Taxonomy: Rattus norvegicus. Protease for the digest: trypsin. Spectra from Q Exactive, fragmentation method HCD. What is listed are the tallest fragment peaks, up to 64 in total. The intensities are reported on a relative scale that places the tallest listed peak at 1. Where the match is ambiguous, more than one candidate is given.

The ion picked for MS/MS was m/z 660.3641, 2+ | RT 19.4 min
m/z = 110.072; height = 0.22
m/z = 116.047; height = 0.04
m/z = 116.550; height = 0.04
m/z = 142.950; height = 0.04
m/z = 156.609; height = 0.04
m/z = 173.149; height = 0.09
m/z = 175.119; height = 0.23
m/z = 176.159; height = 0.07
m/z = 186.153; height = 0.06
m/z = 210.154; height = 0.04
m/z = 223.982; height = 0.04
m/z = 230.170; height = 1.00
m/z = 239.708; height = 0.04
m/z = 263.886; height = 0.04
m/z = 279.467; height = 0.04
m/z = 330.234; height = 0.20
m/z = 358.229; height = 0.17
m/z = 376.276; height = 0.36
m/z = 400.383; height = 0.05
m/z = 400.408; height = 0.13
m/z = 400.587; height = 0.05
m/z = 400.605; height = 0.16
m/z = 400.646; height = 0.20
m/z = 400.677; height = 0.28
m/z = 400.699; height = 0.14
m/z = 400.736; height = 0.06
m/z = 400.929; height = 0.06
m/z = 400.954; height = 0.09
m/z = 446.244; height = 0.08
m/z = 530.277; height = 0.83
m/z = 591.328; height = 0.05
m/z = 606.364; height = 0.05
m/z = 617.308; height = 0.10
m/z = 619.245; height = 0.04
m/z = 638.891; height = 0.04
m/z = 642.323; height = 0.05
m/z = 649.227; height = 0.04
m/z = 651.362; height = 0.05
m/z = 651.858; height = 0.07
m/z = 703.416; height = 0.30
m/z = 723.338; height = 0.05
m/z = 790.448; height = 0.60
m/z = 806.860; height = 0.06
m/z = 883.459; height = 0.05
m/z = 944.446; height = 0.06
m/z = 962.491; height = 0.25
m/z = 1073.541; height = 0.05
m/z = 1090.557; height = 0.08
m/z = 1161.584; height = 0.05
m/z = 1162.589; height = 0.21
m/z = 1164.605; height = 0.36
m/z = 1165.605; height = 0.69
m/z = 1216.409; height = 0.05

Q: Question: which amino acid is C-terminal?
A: Lysine, i.e. K.

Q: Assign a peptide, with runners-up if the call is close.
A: (tmt)-QGDSPTEK(tmt) 0.95

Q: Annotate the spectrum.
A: cleaved tag (230.170); b3 (530.277); y5 (790.448); y1 (376.276); y4 (703.416); y7 (962.491); a1 (330.234); b1 (358.229); b4 (617.308); precursor-NH3++ (651.858); b7 (944.446); y3 (606.364); precursor-H2O++ (651.362)

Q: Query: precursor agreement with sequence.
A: The calculated m/z is 660.3640, so the error is +0.2 ppm.

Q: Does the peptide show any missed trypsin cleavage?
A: Zero.